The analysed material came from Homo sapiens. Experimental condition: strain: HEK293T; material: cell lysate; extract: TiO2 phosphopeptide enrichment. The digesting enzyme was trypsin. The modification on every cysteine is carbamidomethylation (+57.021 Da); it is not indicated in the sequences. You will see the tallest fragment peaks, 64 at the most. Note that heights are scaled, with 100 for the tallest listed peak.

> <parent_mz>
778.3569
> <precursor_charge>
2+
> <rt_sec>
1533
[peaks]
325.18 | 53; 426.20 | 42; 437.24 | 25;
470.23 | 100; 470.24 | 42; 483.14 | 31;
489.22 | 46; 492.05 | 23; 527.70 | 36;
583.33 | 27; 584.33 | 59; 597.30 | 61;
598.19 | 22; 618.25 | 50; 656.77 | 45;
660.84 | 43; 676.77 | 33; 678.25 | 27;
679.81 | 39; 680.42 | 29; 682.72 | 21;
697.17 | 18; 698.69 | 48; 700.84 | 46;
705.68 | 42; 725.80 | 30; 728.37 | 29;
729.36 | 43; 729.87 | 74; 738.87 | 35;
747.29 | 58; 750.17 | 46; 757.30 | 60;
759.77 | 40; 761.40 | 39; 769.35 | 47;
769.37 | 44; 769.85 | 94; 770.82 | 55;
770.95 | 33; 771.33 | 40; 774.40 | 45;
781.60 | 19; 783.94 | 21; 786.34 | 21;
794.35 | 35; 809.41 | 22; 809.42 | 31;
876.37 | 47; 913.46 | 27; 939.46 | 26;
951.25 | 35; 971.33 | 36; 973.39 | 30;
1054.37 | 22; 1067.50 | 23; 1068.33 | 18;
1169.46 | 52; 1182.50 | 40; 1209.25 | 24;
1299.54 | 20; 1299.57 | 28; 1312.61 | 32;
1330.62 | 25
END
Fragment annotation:
| m/z | ion |
|---|---|
| 470.23 | b4 |
| 489.22 | y3 |
| 583.33 | b5 |
| 618.25 | y4 |
| 729.36 | parent-H3PO4 2+ |
| 729.87 | parent-H3PO4 2+ 13C |
| 747.29 | y5 |
| 769.35 | parent-H2O 2+ |
| 769.85 | parent-NH3 2+ |
| 809.42 | b7 |
| 973.39 | y7 |
| 1067.50 | b9 |
Best hit: RTPDLPEEEY(+79.97)VK
Match confidence: 90%
Calculated mass: 1554.6967 Da | Matched intensity: 25% | Cleavages seen: 5 of 11 | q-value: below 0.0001 | Source protein: Telomeric repeat-binding factor 2-interacting protein 1 (TERF2IP, Q9NYB0) | Order not fixed by the main ion series: R1-D4, P6-E7, Y10-K12